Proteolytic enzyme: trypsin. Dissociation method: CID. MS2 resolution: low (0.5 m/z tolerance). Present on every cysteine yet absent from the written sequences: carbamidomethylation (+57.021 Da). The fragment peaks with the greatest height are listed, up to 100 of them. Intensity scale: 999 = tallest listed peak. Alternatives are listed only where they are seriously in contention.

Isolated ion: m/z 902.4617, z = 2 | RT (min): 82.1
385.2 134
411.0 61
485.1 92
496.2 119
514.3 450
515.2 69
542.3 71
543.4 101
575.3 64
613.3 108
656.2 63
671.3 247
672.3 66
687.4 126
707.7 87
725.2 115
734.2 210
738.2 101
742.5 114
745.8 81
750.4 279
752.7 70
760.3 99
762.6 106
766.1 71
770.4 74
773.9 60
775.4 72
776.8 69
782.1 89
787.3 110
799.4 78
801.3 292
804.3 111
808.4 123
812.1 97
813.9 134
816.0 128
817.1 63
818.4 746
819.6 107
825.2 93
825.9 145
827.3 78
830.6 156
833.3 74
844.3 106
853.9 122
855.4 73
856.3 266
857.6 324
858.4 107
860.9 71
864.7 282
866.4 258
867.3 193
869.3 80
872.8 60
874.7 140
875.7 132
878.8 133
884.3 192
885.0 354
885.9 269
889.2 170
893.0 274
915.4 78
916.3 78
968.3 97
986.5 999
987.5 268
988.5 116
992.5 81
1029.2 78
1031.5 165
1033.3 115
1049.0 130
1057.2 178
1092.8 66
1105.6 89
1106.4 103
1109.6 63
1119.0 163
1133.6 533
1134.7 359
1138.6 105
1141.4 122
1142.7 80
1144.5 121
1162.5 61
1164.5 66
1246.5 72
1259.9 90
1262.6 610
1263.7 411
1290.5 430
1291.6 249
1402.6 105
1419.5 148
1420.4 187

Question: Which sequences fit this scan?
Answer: ALDEIEFPEFVEPLR, near certain

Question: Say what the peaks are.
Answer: 986.5 y8, 818.4 b7, 1262.6 y10, 1133.6 y9, 514.3 y4, 1290.5 b11, 1263.7 y10 isotope, 1134.7 y9 isotope, 987.5 y8 isotope, 1291.6 b11 isotope, 671.3 b6, 385.2 y3, 613.3 y5, 819.6 b7 isotope, 760.3 y6, 915.4 b8, 542.3 b5, 515.2 y4 isotope, 672.3 b6 isotope

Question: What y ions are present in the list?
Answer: y3, y4, y5, y6, y8, y9 and y10.

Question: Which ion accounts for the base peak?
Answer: m/z: 986.5 | Ion: y8 | Description: the last 8 residues (PEFVEPLR), charge 1+

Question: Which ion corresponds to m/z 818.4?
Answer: The ion b7 accounts for m/z 818.4: the first 7 residues (ALDEIEF), charge 1+.

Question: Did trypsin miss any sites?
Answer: Zero.